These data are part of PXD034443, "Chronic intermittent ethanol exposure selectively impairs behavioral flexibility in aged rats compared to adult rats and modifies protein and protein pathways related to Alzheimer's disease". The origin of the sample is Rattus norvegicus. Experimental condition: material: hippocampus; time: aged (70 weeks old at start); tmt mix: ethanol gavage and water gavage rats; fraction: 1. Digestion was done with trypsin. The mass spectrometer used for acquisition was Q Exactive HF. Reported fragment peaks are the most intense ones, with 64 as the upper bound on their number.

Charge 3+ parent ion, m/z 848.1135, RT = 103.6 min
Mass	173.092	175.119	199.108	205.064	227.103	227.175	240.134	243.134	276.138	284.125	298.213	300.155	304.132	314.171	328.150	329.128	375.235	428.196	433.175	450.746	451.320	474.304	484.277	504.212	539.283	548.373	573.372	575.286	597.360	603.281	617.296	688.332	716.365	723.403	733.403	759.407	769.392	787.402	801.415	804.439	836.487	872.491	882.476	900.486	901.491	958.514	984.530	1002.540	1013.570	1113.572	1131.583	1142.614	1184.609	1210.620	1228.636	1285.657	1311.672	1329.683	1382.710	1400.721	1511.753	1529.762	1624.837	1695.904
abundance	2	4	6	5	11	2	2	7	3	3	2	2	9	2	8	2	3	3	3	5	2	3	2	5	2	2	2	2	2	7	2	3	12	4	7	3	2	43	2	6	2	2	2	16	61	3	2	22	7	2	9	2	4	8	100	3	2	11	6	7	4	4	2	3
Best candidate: M[Oxidation]GVEAVLALLEATPETPAC[Carbamidomethyl]VVSLR (0.99)
Calculated monoisotopic mass: 2541.3182 Da; Share of listed intensity explained: 93%; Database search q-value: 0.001; Protein: ATP-dependent 6-phosphofructokinase, platelet type (Pfkp, P47860); Protein positions: 325-348; Residues the ladder does not order: M1-G2, S22-L23
Identified fragments:
| m/z | ion |
|---|---|
| 173.092 | AT internal |
| 175.119 | y1 |
| 199.108 | TP internal |
| 205.064 | b2 |
| 227.103 | PE internal |
| 227.175 | LL internal |
| 240.134 | b3-CH4SO |
| 243.134 | LE internal |
| 276.138 | a3 |
| 298.213 | LAL internal |
| 300.155 | VEA internal |
| 304.132 | b3 |
| 314.171 | LEA internal |
| 328.150 | TPE internal |
| 329.128 | PAC[Carbamidomethyl] internal |
| 375.235 | y3 |
| 428.196 | PAC[Carbamidomethyl]V internal |
| 433.175 | b4 |
| 474.304 | y4 |
| 504.212 | b5 |
| 539.283 | b6-CH4SO |
| 573.372 | y5 |
| 575.286 | a6 |
| 603.281 | b6 |
| 716.365 | b7 |
| 723.403 | b8-CH4SO |
| 733.403 | y6 |
| 759.407 | a8 |
| 769.392 | b8-H2O |
| 787.402 | b8 |
| 804.439 | y7 |
| 836.487 | b9-CH4SO |
| 872.491 | a9 |
| 882.476 | b9-H2O |
| 900.486 | b9 |
| 901.491 | y8 |
| 984.530 | y9-H2O |
| 1002.540 | y9 |
| 1013.570 | b10 |
| 1113.572 | y10-H2O |
| 1131.583 | y10 |
| 1142.614 | b11 |
| 1210.620 | y11-H2O |
| 1228.636 | y11 |
| 1311.672 | y12-H2O |
| 1329.683 | y12 |
| 1382.710 | y13-H2O |
| 1400.721 | y13 |
| 1511.753 | y14-H2O |
| 1529.762 | y14 |
| 1624.837 | y15-H2O |